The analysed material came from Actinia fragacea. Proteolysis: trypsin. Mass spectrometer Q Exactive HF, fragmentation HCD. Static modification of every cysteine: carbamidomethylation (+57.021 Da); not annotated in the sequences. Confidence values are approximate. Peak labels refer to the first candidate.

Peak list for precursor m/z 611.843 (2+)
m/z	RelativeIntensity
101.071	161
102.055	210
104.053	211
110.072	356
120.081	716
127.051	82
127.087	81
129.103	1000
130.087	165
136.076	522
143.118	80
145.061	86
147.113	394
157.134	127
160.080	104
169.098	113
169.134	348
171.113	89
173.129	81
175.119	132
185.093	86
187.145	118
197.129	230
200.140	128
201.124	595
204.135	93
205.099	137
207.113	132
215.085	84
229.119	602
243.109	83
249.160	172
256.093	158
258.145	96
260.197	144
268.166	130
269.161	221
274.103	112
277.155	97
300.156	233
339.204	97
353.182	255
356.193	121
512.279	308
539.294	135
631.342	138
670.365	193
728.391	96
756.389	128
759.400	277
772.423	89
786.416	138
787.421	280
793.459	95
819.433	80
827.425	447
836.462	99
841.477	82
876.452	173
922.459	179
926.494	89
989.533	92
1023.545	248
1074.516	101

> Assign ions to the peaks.
imm(H) 110.07; b2 200.14; y2 269.16; y3 356.19; y10++ 512.28; y7 756.39; y8 827.43; y9 926.49; y10 1023.55

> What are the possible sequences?
KAPVAATDISHL [0.99]

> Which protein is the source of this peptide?
Histone-binding protein N1/N2-like isoform X1 (LOC116293519, A0A6P8HW04, Actinia tenebrosa), residues 486 to 497.

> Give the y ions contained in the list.
y2, y3, y7, y8, y9 and y10.

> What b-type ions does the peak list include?
b2.

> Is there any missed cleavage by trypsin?
Missed sites: 1, after K1.